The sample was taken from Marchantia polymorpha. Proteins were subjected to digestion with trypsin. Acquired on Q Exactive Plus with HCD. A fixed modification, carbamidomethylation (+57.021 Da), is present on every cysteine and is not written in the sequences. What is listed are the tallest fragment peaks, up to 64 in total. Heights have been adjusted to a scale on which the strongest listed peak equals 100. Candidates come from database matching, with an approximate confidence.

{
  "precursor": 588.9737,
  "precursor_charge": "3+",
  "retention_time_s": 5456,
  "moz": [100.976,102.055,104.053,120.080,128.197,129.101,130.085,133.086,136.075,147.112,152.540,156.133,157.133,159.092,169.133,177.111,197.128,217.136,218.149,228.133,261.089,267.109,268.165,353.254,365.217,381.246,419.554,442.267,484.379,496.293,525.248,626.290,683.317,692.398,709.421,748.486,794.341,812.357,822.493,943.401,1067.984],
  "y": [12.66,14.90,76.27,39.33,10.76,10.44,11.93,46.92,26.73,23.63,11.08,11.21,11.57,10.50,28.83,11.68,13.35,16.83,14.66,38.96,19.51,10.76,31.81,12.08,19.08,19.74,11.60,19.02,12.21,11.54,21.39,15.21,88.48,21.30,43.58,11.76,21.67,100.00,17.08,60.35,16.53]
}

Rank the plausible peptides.
INLTPVALMEGTCFAK [almost certain, 99%]

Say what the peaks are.
y1 = 147.112, y2 = 218.149, y3 = 365.217, y4 = 525.248, y5 = 626.290, y6 = 683.317, y7 = 812.357, y8 = 943.401, b2 = 228.133, b4 = 442.267, b7 = 709.421, b8 = 822.493, y1-H2O = 129.101, y1-NH3 = 130.085, y7-H2O = 794.341, b7-NH3 = 692.398, int PV-CO = 169.133, int PV = 197.128, int ME = 261.089, int PVA = 268.165, int PVAL = 381.246, imm E = 102.055, imm M = 104.053, imm F = 120.080

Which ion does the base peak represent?
m/z 812.357 is labelled y7, which refers to the last 7 residues (EGTCFAK), charge 1+.

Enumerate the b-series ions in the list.
b2, b4, b7 and b8.

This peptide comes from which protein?
Glutathione reductase (Mp_1g25390, A0AAF6AU61), residues 335 to 350; the same sequence is also encoded elsewhere (other genes: 1).